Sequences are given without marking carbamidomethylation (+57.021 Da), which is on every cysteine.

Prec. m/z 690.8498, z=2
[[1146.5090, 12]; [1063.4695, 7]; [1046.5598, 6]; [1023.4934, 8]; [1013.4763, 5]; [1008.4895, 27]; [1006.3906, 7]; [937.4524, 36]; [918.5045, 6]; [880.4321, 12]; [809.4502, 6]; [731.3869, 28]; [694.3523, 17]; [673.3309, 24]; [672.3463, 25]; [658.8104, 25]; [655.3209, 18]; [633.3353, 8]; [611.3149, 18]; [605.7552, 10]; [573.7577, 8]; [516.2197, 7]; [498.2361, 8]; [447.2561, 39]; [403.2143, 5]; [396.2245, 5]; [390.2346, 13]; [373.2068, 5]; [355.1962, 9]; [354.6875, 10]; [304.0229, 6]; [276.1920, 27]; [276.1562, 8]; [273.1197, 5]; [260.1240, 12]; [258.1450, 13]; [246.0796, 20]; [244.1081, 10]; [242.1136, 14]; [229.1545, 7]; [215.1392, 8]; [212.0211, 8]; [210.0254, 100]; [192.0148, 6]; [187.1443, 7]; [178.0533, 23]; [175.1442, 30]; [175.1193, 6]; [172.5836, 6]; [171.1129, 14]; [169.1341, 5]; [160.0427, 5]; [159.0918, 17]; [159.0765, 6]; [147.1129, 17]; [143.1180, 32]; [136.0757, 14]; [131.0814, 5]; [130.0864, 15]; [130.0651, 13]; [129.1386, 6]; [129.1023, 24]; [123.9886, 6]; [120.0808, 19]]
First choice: SATLAGWGELYGR, 0.99
PTMs: none | Molecular formula: C62H93N17O19 | Monoisotopic mass: 1379.6834 Da | Mass error: +1.2 ppm | Intensity explained: 20% | Bond coverage: 7 of 12 | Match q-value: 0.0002 | Taxon: Homo sapiens | Precursor neutral mass: 1379.685 Da | Order taken from the database: S1-A2, G8-G12
Identified fragments:
- 175.1193: y1 +R
- 694.3523: y6
- 880.4321: y7 +W
- 937.4524: y8 +G
- 1008.4895: y9 +A
- 159.0765: b2 +SA
- 260.1240: b3 +T
- 373.2068: b4 +L
- 242.1136: b3-H2O
- 355.1962: b4-H2O
- 131.0814: a2
- 136.0757: imm. Y
- 159.0918: imm. W

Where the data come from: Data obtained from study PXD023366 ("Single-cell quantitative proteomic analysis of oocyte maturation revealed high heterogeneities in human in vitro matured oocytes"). Taxon: Homo sapiens. Sample details: material: oocyte (single cell); time: germinal vesicle stage; treatment: none (immature). The protein sample was treated with trypsin for digestion. Spectra were recorded on Q Exactive HF using HCD fragmentation.